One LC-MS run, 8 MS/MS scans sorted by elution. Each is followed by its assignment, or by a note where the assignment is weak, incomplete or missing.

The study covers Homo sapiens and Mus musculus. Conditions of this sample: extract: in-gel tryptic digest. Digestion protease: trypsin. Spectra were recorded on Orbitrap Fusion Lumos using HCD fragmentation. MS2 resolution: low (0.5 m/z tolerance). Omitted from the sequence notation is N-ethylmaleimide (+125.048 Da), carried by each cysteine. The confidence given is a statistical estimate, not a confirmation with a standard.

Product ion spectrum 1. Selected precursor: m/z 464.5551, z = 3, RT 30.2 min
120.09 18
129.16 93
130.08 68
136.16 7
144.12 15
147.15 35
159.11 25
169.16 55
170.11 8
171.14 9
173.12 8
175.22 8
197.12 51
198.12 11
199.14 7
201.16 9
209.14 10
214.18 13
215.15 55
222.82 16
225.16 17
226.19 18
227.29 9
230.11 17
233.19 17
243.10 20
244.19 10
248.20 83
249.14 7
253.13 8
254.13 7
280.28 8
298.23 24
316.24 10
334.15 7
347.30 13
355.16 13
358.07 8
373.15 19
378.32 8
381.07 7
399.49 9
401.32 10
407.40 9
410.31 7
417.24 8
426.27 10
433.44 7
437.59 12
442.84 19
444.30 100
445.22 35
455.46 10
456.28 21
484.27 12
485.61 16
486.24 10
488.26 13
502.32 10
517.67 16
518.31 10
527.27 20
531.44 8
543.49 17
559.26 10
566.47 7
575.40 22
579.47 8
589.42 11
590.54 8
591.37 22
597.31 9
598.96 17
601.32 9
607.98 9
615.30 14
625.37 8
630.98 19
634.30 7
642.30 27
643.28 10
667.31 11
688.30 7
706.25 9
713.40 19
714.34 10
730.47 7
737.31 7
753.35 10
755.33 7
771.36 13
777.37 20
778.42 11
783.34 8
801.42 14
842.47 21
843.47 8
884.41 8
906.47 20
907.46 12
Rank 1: (ac)-AEDKEWM(ox)PVTK
Confidence: 0.80
Could also be: none
Peak annotations: 444.30 = y4, 129.16 = y1-H2O, 248.20 = y2, 215.15 = a2, 147.15 = y1, 445.22 = y4+i, 159.11 = W immonium, 591.37 = y5, 575.40 = y9²⁺, 777.37 = y6, 243.10 = b2, 906.47 = y7, 615.30 = b5, 801.42 = b6, 347.30 = y3, 907.46 = y7+i, 778.42 = y6+i, 486.24 = b4, 401.32 = b6²⁺, 426.27 = y4-H2O, 597.31 = b5-H2O, 783.34 = b6-H2O, 358.07 = b3, 566.47 = y9-H2O²⁺

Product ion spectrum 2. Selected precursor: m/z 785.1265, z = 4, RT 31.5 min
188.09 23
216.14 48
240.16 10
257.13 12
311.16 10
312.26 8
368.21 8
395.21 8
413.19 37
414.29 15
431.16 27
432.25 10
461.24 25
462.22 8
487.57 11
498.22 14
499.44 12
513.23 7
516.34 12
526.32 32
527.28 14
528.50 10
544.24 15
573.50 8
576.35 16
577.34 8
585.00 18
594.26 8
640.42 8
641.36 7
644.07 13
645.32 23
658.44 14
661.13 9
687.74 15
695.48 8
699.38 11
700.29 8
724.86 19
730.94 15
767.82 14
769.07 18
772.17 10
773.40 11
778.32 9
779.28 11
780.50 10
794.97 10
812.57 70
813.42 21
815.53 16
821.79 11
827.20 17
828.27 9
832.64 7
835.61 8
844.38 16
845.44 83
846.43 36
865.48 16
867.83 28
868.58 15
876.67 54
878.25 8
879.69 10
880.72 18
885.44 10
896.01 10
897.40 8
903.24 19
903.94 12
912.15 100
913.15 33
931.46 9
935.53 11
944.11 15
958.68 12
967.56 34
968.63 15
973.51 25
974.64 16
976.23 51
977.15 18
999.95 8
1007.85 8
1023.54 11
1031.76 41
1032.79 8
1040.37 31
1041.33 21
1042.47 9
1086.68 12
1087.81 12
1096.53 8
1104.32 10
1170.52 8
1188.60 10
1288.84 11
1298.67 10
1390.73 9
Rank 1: NTNTINN(deam)GTQQQAQSM(ox)TTTIKPGDDWKK
Confidence: 0.85
Could also be: NTNTIN(deam)NGTQQQAQSM(ox)TTTIKPGDDWKK - 0.05
The doubt is over which residue is modified.
Bond coverage: 16 of 27; Species: Homo sapiens
Peak annotations (best match): 912.15 = y16²⁺, 845.44 = y7, 812.57 = y14²⁺, 876.67 = y15²⁺, 976.23 = y17²⁺ or b18²⁺, 216.14 = b2, 413.19 = b4-H2O, 846.43 = y7+i, 526.32 = b5-H2O, 1040.37 = y18²⁺, 431.16 = b4, 461.24 = y3, 973.51 = y8, 188.09 = a2, 769.07 = y13²⁺, 576.35 = y4, 974.64 = y8+i, 544.24 = b5, 658.44 = b6 or b12²⁺, 1086.68 = y9, 773.40 = b7, 432.25 = b4+i, 1104.32 = y19²⁺, 931.46 = b9, 577.34 = y4+i, 695.48 = y12²⁺, 640.42 = b6-H2O, 462.22 = y3+i

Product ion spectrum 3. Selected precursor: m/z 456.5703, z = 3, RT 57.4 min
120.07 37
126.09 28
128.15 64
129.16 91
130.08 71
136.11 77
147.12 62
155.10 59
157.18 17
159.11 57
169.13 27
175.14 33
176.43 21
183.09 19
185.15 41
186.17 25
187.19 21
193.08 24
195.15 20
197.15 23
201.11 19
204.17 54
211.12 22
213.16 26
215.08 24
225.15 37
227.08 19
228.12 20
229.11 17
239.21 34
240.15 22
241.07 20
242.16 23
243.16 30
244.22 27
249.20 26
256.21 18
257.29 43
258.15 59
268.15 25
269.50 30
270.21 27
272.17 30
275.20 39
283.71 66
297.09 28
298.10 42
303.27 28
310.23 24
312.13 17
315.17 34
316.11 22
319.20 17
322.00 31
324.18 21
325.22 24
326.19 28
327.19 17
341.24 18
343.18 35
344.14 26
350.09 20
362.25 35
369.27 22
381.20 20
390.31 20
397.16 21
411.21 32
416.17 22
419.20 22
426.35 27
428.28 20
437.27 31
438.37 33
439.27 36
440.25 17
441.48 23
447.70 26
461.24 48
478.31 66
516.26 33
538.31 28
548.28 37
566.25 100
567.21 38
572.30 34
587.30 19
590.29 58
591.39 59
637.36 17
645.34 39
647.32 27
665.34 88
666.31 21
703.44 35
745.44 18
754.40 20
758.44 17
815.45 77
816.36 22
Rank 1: no confident match

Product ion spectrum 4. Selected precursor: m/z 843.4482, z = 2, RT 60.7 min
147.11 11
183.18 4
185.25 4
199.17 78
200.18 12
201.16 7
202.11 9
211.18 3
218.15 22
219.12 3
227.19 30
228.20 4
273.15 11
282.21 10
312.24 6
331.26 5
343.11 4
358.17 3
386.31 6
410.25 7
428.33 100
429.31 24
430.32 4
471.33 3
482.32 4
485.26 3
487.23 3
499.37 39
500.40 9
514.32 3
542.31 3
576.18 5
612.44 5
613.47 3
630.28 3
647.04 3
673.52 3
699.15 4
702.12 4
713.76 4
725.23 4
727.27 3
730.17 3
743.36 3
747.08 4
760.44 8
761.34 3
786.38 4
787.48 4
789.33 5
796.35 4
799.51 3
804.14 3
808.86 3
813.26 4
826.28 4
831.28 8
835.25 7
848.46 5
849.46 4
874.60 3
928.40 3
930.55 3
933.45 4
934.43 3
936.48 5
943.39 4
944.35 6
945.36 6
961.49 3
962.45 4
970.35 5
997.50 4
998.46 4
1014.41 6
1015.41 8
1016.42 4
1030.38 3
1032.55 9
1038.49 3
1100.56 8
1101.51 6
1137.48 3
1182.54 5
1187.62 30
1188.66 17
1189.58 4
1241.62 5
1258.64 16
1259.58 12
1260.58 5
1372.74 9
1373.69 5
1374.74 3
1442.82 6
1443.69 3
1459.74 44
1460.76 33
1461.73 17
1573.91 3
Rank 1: (+26)-SSQVAIEALSAMPTVR
Confidence: 0.40
Could also be: none
Peak annotations: 428.33 = b4, 499.37 = b5, 1187.62 = y11, 429.31 = b4+i, 1188.66 = y11+i, 1258.64 = y12, 1259.58 = y12+i, 500.40 = b5+i, 410.25 = b4-H2O, 312.24 = b3-NH3, 612.44 = b6, 1241.62 = y12-NH3, 482.32 = b5-NH3, 183.18 = b2-H2O, 471.33 = a5, 874.60 = y8, 358.17 = y3-NH3

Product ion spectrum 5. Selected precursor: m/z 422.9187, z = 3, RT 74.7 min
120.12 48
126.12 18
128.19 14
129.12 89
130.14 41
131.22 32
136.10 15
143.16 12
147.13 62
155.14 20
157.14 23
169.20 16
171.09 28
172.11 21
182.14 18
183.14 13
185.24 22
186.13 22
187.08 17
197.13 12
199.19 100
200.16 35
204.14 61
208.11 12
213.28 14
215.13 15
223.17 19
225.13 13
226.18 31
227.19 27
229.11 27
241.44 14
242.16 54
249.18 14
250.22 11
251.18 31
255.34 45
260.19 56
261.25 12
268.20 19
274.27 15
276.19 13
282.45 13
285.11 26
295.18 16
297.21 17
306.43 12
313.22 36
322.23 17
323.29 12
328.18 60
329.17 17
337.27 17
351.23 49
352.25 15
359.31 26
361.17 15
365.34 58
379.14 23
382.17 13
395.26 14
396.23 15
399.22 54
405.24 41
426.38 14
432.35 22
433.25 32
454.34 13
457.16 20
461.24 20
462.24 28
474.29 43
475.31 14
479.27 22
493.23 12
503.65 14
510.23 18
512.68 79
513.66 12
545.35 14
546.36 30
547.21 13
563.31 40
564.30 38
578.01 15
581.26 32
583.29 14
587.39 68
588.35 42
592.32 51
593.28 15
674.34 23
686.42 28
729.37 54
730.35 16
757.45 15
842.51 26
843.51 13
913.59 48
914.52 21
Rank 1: (ac)-KNPQAVLDVLK
Confidence: 0.90
Could also be: none
Bond coverage: 10 of 10
Peak annotations: 129.12 = y1-H2O, 587.39 = y5, 147.13 = y1, 260.19 = y2, 242.16 = y2-H2O, 474.29 = y4, 581.26 = b5, 171.09 = b1, 686.42 = y6, 285.11 = b2, 359.31 = y3, 510.23 = b4, 757.45 = y7, 475.31 = y4+i, 382.17 = b3, 143.16 = a1 or b2²⁺

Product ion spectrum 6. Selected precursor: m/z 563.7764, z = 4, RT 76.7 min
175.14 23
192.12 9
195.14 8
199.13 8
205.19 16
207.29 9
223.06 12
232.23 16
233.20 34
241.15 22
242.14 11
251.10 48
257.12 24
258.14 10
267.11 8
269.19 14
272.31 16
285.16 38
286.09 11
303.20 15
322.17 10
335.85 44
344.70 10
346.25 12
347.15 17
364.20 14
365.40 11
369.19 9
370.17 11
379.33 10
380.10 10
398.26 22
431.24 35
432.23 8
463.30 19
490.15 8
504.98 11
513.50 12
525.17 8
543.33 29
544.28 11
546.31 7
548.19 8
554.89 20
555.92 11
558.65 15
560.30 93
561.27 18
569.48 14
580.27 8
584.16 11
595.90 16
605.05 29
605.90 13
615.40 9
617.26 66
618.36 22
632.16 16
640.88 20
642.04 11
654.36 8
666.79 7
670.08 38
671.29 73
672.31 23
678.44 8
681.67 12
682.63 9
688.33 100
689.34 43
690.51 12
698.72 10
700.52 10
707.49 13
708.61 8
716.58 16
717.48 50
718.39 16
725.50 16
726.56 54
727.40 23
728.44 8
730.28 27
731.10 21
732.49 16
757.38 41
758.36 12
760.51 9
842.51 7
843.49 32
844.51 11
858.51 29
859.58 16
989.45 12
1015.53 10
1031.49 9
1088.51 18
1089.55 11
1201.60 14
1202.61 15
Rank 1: (ac)-AHIVFDFHQAADGIQEQQR
Confidence: 0.85
Could also be: none
Bond coverage: 12 of 18
Peak annotations: 688.33 = y5, 560.30 = y4, 671.29 = y5-NH3, 726.56 = b13²⁺, 717.48 = b13-H2O²⁺, 251.10 = b2, 689.34 = y5+i, 285.16 = y2-H2O, 431.24 = y3, 233.20 = b2-H2O, 605.05 = b10²⁺, 858.51 = y7, 175.14 = y1, 672.31 = y5-NH3+i, 463.30 = b4, 561.27 = y4+i, 232.23 = b4²⁺, 859.58 = y7+i, 303.20 = y2, 364.20 = b3, 569.48 = b9²⁺, 346.25 = b3-H2O, 344.70 = y5²⁺, 432.23 = y3+i

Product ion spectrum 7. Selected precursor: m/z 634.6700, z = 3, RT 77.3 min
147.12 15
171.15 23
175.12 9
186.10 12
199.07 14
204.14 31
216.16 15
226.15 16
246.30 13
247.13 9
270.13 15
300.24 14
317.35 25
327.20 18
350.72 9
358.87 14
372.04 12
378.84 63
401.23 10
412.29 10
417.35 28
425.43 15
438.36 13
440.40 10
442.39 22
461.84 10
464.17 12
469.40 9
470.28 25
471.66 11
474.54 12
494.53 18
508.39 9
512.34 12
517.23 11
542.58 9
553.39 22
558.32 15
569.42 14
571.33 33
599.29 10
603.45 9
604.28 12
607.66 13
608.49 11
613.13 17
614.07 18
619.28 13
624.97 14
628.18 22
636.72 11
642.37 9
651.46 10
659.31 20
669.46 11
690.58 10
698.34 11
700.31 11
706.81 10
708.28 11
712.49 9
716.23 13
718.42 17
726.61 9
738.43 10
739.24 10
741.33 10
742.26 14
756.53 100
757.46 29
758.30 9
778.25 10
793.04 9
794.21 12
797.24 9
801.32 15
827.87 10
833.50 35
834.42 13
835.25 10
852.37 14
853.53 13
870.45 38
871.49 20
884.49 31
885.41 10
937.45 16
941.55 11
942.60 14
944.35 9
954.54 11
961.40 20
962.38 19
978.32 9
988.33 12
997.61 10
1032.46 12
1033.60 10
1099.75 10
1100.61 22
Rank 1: (ac)-KEAVTFDQANPTQILGK
Confidence: 0.90
Could also be: none
Bond coverage: 12 of 16; Species: Homo sapiens
Peak annotations: 756.53 = y7, 378.84 = y7²⁺, 870.45 = y8, 833.50 = b7, 571.33 = b5, 204.14 = y2, 757.46 = y7+i, 417.35 = b7²⁺, 470.28 = b4, 317.35 = y3, 171.15 = b1, 871.49 = y8+i, 961.40 = b8, 718.42 = b6, 147.12 = y1, 558.32 = y5, 300.24 = b2 or y3-NH3, 834.42 = b7+i, 1032.46 = b9, 186.10 = y2-H2O or b3²⁺, 941.55 = y9, 738.43 = y7-H2O, 1033.60 = b9+i, 412.29 = y4-H2O, 642.37 = y6-NH3

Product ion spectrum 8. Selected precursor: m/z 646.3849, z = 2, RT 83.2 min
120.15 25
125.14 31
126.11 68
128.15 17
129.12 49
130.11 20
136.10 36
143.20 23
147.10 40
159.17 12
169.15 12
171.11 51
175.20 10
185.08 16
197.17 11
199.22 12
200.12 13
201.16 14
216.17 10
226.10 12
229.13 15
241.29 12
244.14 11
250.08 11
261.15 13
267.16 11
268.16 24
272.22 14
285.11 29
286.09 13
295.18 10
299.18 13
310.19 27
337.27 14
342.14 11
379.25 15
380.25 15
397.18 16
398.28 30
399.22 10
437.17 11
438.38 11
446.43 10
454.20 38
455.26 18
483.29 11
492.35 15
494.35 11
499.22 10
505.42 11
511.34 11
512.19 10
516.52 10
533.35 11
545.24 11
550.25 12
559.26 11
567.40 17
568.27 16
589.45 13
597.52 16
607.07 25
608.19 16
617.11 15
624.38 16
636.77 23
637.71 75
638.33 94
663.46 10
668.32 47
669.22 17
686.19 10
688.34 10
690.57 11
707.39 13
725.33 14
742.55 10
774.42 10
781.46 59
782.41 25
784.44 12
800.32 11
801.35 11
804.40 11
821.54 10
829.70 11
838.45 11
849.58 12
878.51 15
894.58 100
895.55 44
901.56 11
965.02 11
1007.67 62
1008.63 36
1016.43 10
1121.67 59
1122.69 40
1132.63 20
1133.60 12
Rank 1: (ac)-KNILLTIGSYK
Confidence: 0.90
Could also be: none
Bond coverage: 10 of 10
Peak annotations: 894.58 = y8, 638.33 = parent-NH3²⁺, 637.71 = parent-H2O²⁺, 1007.67 = y9, 1121.67 = y10, 781.46 = y7, 171.11 = b1, 129.12 = y1-H2O, 668.32 = y6, 1122.69 = y10+i, 147.10 = y1, 454.20 = y4, 1008.63 = y9+i, 136.10 = Y immonium, 398.28 = b3, 285.11 = b2, 310.19 = y2, 782.41 = y7+i, 268.16 = b2-NH3, 143.20 = a1, 669.22 = y6+i, 567.40 = y5, 624.38 = b5, 397.18 = y3, 379.25 = y3-H2O, 878.51 = b8-NH3, 550.25 = y5-NH3, 511.34 = b4, 483.29 = a4, 838.45 = b7, 437.17 = y4-NH3, 267.16 = b2-H2O, 494.35 = b4-NH3, 399.22 = b3+i, 821.54 = b7-NH3